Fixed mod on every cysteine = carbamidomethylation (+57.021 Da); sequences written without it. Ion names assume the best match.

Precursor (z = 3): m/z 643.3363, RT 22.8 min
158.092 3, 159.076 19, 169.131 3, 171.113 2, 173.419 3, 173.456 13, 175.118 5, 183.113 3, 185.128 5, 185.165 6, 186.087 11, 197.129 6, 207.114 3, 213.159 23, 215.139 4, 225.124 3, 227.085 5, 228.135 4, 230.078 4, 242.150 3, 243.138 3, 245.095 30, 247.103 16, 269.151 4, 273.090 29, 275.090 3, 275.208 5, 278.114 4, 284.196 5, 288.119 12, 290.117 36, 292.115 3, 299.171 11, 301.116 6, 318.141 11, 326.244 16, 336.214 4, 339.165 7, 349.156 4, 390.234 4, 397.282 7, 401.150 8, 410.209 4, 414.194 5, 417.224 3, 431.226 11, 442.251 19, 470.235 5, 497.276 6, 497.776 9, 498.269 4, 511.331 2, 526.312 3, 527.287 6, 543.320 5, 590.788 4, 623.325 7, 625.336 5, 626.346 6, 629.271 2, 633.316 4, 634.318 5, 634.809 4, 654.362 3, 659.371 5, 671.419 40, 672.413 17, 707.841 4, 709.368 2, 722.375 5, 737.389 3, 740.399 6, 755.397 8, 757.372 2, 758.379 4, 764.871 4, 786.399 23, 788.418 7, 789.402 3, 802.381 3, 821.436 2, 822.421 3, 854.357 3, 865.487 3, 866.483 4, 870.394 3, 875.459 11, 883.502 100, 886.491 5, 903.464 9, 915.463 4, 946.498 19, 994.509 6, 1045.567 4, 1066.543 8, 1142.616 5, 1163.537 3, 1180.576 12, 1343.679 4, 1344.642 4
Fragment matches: y1 (175.118) | y5 (659.371) | y6 (788.418) | y7 (875.459) | y8 (946.498) | y9 (1045.567) | y10 (1142.616) | b5 (623.325) | b6 (786.399) | y1-NH3 (158.092)
Hits:
1) KIM[Oxidation]YAYPVASEENIKR: 0.90
PTMs: oxidation on M3
Chemical formula: C86H138N22O26S
Backbone bonds with an ion: 8 of 15
Protein match: Alanine racemase domain protein (HMPREF0397_0197, D5RAG2)
Precursor neutral mass: 1926.987 Da

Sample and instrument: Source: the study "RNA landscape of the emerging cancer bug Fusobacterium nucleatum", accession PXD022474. This one is from Fusobacterium nucleatum subsp. nucleatum ATCC 23726. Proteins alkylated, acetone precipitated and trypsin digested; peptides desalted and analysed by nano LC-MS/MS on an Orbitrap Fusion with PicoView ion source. enzyme=trypsin. MS instrument: Orbitrap Fusion | fragmentation: HCD.